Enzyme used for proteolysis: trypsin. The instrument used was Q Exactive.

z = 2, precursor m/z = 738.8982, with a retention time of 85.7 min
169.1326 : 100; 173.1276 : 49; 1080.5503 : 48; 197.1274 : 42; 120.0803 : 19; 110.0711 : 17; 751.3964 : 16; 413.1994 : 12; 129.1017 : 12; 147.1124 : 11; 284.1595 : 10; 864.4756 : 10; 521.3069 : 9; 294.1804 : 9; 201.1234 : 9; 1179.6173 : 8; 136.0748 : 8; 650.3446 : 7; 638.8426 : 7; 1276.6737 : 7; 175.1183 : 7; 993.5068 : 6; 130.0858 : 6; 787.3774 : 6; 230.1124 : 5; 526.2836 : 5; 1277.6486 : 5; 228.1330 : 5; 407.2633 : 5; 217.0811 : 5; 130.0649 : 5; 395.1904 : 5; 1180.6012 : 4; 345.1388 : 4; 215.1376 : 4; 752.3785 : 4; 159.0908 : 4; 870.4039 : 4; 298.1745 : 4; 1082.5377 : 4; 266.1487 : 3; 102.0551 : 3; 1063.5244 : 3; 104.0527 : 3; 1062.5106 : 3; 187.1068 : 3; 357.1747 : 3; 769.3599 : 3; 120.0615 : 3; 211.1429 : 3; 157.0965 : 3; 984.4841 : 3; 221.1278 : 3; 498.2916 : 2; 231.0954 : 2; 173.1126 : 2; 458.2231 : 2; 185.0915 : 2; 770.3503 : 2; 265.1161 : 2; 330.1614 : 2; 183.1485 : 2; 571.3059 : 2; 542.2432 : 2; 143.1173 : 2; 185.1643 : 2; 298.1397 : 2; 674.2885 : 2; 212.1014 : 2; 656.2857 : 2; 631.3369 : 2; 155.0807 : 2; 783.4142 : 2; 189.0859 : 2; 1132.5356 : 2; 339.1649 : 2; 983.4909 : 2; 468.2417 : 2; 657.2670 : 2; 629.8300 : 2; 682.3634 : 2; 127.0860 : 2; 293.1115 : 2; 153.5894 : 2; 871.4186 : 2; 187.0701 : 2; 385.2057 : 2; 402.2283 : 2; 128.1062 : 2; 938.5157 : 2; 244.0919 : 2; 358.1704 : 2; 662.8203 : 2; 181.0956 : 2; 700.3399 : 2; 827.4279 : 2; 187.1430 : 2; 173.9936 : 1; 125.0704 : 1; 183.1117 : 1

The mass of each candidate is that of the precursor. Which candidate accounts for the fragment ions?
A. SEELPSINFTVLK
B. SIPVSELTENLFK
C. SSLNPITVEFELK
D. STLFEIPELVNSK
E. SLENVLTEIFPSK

The peptide is SIPVSELTENLFK (B).

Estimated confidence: high
Fragment matches: 173.1276 [a2], 1080.5503 [y9], 120.0803 [imm F], 751.3964 [y6], 413.1994 [int(PVSE)], 129.1017 [y1-H2O], 147.1124 [y1], 284.1595 [int(PVS)], 864.4756 [y7], 521.3069 [y4], 294.1804 [y2], 201.1234 [b2], 1179.6173 [y10], 650.3446 [y5], 638.8426 [y11^2], 1276.6737 [y11], 130.0858 [y1-NH3], 526.2836 [int(PVSEL)], 407.2633 [y3], 345.1388 [int(TEN)], 298.1745 [b3], 266.1487 [int(PVS-H2O)], 102.0551 [imm E], 1063.5244 [y9-NH3], 357.1747 [int(ENL)], 458.2231 [int(LTEN)], 339.1649 [int(ENL-H2O)], 629.8300 [y11-H2O^2], 183.1117 [b2-H2O]